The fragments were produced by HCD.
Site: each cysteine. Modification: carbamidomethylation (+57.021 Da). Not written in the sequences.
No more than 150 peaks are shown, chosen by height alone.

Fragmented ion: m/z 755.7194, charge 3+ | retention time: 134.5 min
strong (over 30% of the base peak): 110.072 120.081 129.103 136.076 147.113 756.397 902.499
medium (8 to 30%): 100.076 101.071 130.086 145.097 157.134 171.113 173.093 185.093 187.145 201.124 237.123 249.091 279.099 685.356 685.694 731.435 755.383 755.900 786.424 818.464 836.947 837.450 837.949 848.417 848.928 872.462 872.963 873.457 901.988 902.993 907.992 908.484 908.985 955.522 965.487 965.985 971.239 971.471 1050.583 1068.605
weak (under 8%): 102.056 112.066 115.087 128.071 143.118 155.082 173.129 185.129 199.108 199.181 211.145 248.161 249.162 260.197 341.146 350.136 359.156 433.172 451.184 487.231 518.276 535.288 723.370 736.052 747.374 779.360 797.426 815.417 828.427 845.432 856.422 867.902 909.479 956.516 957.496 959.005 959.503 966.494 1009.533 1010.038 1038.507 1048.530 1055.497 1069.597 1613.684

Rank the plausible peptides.
ATYDAATQEFVIHSPTLTATK
Est. probability: 99%

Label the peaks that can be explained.
imm Q 101.071, imm E 102.056, imm H 110.072, imm F 120.081, y1-H2O 129.103, y1-NH3 130.086, imm Y 136.076, a2 145.097, y1 147.113, b2-H2O 155.082, internal PT-CO 171.113, b2 173.093, internal SP 185.093, internal PT 199.108, y2 248.161, internal YD 279.099, internal TQE-H2O 341.146, internal YDA 350.136, internal TQE 359.156, b4-H2O 433.172, b4 451.184, y7 731.435, y14^2 786.424, y8 818.464, y15^2 836.947, y15^2 M+1 837.450, y15^2 M+2 837.949, y16^2 872.462, y16^2 M+1 872.963, y16^2 M+2 873.457, y17^2 907.992, y9 955.522, y10 1068.605

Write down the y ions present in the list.
y1, y2, y7, y8, y9, y10, y14, y15, y16 and y17.

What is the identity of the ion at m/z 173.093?
m/z 173.093 is b2: the first 2 residues (AT), charge 1+.

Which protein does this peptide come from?
Peroxisomal acyl-coenzyme A oxidase 2 (ACOX2, Q99424), residues 169 to 189.

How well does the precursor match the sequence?
The calculated m/z comes out at 755.7181, for an error of +1.7 ppm.